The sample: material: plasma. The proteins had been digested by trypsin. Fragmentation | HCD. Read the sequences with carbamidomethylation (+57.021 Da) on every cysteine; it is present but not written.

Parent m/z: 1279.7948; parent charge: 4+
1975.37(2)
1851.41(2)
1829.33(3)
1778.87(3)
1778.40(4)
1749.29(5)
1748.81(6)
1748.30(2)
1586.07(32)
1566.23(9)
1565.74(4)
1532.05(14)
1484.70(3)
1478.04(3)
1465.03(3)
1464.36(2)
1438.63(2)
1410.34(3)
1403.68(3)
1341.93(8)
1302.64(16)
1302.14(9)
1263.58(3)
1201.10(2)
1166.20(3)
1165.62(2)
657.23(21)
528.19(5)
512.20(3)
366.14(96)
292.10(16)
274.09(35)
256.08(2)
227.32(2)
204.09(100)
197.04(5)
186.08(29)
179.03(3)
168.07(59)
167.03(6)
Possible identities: no reliable match
Precursor neutral mass: 5115.150 Da